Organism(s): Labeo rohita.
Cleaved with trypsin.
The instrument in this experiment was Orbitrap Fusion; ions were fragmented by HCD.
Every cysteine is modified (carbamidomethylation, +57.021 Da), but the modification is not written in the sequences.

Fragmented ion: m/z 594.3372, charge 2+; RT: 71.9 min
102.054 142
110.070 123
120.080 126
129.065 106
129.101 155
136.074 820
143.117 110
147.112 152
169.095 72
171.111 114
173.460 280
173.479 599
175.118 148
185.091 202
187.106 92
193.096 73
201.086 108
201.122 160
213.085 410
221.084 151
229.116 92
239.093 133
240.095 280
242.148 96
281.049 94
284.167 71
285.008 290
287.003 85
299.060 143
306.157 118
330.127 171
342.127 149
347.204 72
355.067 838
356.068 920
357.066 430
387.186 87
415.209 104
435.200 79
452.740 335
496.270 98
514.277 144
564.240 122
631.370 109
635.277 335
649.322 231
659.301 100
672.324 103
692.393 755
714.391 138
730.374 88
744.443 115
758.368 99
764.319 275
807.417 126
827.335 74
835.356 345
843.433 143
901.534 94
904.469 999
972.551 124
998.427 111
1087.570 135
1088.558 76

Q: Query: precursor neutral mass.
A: 1186.660 Da, obtained as 2 × (m/z − 1.00728).

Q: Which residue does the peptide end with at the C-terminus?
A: Lysine, i.e. K.

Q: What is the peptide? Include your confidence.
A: LGIPDPVSYVK 0.99

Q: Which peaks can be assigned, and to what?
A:
y1-18: 129.101
immonium Y: 136.074
a2: 143.117
y1: 147.112
b2: 171.111
y8^2: 452.740
b5: 496.270
int. PDPVSY: 659.301
b7: 692.393
y7: 807.417
y8: 904.469

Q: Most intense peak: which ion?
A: m/z 904.469 corresponds to y8, i.e. the last 8 residues (PDPVSYVK), charge 1+.

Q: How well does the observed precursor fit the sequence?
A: The calculated m/z equals 594.3372; accordingly, the error equals +0.1 ppm.

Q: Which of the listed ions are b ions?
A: b2, b5 and b7.